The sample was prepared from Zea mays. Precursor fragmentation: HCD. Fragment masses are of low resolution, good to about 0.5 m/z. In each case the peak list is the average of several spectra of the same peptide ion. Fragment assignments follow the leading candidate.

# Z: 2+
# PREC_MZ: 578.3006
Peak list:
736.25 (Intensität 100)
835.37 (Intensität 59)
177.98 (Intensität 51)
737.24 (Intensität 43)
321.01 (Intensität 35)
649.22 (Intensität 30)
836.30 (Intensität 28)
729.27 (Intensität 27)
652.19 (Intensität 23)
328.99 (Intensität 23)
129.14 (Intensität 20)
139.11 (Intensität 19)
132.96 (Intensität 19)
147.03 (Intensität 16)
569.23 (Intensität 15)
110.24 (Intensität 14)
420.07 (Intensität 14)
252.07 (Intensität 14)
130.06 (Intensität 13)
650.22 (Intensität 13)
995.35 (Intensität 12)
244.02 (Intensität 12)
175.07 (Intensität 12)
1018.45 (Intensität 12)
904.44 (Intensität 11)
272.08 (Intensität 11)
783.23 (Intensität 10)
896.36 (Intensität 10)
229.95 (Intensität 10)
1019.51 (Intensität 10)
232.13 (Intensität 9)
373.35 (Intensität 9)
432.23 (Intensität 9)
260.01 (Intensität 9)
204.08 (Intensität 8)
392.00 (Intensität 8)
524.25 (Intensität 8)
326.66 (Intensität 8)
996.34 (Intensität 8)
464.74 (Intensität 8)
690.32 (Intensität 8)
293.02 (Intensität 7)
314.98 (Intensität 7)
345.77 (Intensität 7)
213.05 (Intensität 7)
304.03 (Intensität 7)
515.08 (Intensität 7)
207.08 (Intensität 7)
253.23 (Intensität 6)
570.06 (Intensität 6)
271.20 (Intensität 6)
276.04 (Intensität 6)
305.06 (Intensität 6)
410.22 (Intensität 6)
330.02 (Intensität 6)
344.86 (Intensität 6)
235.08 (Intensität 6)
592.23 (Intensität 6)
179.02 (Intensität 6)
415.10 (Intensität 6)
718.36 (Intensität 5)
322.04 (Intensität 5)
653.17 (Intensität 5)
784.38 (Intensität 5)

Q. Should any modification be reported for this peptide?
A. No.

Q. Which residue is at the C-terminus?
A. K (lysine).

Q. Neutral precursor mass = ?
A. 1154.587 Da, found by subtracting 1.00728 from the m/z and multiplying the difference by 2.

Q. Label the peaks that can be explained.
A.
147.03  y(1)
260.01  y(2)
373.35  y(3)
904.44  y(8)
1018.45  y(9)
252.07  b(2)
410.22  b(4)
524.25  b(5)
652.19  b(6)
326.66  b(6)^2+
783.23  b(7)
896.36  b(8)
235.08  b(2)-NH3
392.00  b(4)-H2O or b(7)^2+
569.23  prec-H2O^2+
653.17  b(6) isotope
784.38  b(7) isotope
1019.51  y(9) isotope

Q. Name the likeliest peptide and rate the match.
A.
  HNASNQMLLK (prob. 99%)

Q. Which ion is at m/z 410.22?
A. m/z 410.22 is assigned as b(4), that is, the first 4 residues (HNAS), charge 1+.